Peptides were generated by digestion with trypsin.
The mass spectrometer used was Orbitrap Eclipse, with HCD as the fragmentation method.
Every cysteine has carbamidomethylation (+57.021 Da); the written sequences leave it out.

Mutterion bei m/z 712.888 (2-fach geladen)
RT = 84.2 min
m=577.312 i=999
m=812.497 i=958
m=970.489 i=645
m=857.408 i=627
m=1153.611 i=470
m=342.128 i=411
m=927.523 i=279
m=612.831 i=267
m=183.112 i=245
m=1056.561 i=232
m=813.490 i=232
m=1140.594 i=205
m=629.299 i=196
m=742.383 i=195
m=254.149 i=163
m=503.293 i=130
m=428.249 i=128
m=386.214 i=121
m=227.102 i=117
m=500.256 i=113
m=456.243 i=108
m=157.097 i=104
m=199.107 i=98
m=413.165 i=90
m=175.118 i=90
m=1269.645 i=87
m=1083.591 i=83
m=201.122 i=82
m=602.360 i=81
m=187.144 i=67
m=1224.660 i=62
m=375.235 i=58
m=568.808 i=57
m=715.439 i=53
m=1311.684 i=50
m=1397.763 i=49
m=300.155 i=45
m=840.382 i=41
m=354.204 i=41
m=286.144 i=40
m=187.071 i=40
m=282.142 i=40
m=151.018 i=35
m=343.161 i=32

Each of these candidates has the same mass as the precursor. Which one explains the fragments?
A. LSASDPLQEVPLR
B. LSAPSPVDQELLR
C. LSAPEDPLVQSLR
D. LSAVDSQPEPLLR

Select C (LSAPEDPLVQSLR). Matched b and y ions by option: 7 for A, 9 for B, 14 for C and 7 for D.

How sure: almost certain
Fragment annotation: y1 at 175.12, b2-H2O at 183.11, PE-CO internal at 199.11, b2 at 201.12, PE internal at 227.10, b3-H2O at 254.15, PED internal at 342.13, y3 at 375.24, APED internal at 413.17, LVQS internal at 428.25, y4 at 503.29, y10 2+ at 577.31, y5 at 602.36, y11 2+ at 612.83, y6 at 715.44, y7 at 812.50, y8 at 927.52, y9 at 1056.56, y10 at 1153.61, y11 at 1224.66, y12 at 1311.68
Likely also present: GVEGLIDIENPNR/2 at m/z 713.36, with b2 at 157.10, b4 at 343.16, y3 at 386.21, b5 at 456.24, y4 at 500.26, y5 at 629.30, y6 at 742.38, y7 at 857.41, y8 at 970.49, y10 at 1140.59, y11 at 1269.65